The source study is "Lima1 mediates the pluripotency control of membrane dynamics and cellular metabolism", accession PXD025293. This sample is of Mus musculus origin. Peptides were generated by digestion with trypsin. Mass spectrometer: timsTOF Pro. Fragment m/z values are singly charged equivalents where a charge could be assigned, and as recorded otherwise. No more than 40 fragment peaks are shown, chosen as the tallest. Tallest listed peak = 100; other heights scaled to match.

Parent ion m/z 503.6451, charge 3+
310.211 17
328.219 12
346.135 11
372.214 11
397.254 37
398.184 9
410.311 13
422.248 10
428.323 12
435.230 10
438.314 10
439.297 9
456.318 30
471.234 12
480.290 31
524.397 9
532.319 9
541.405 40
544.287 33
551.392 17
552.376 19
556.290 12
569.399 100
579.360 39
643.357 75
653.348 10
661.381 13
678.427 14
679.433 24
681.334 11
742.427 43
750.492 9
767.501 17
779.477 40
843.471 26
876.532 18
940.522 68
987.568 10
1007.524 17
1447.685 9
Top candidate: KLTLLPTVVM[Oxidation]HLK
How sure: 0.99
Competing matches: n/a
Theoretical neutral mass: 1507.9160 Da
Error: -1.7 ppm
Intensity explained: 75%
Bonds covered: 7 of 12
Species: Mus musculus
Measured neutral mass: 1507.913 Da
Order taken from the database: K1-L4, H11-K13
Identified fragments: 397.25 -> y3, 398.18 -> int(M[Oxidation]HL), 428.32 -> a4, 439.30 -> b4-NH3, 456.32 -> b4, 480.29 -> y4-CH4SO, 541.41 -> a5, 544.29 -> y4, 551.39 -> b5-H2O, 552.38 -> b5-NH3, 569.40 -> b5, 579.36 -> y5-CH4SO, 643.36 -> y5, 678.43 -> y6-CH4SO, 681.33 -> int(PTVVM[Oxidation]H), 742.43 -> y6, 767.50 -> b7, 779.48 -> y7-CH4SO, 843.47 -> y7, 876.53 -> y8-CH4SO, 940.52 -> y8